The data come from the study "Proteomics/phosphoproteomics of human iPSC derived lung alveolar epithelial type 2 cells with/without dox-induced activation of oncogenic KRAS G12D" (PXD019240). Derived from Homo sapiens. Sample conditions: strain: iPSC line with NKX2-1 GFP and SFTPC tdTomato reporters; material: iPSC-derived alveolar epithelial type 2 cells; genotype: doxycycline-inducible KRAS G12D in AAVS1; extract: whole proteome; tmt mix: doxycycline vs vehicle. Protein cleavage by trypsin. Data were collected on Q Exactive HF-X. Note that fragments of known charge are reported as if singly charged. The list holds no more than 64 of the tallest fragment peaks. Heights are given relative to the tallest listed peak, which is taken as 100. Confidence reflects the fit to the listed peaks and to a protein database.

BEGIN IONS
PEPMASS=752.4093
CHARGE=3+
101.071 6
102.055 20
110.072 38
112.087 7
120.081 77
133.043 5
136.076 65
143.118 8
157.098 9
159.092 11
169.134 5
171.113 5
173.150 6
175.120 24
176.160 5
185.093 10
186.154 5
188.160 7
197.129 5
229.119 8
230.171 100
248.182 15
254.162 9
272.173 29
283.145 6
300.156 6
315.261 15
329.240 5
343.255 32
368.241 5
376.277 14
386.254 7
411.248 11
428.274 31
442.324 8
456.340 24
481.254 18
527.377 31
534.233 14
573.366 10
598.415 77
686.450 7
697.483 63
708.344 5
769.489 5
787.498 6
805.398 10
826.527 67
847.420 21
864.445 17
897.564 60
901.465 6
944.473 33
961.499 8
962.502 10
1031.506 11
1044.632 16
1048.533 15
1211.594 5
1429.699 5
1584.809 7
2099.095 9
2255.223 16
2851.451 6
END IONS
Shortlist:
#1 (tmt)-LLAAVEAFYSPPSHDRPR 99%
Modifications: a TMT 6/10/11-plex tag on the N-terminus
Molecular formula: C100[13C]4H160N27[15N]O28
Monoisotopic mass: 2254.2061 Da
Precursor mass error: -0.0 ppm
Explained intensity: 83%
Backbone bonds with an ion: 14 of 17
From protein: Calcium homeostasis endoplasmic reticulum protein (CHERP, Q8IWX8)
Species: Homo sapiens
Order not fixed by the main ion series: P12-D15
Identified fragments: 102.055 = E immonium, 110.072 = H immonium, 112.087 = R-NH3 immonium, 120.081 = F immonium, 136.076 = Y immonium, 143.118 = int(AV-CO), 157.098 = int(SP-CO), 171.113 = int(AV), 175.120 = y1, 185.093 = int(SP), 229.119 = int(VE), 230.171 = whole tag, 254.162 = y2-H2O, 272.173 = y2, 300.156 = int(AVE), 315.261 = a1, 343.255 = b1, 411.248 = y3-NH3, 428.274 = y3, 456.340 = b2, 481.254 = y8(2+), 527.377 = b3, 534.233 = int(PPSHD), 598.415 = b4, 697.483 = b5, 826.527 = b6, 847.420 = y7-NH3, 864.445 = y7, 897.564 = b7, 944.473 = y8-NH3, 961.499 = y8, 1031.506 = y9-NH3, 1044.632 = b8, 1048.533 = y9, 1211.594 = y10, 1429.699 = y12, 2255.223 = parent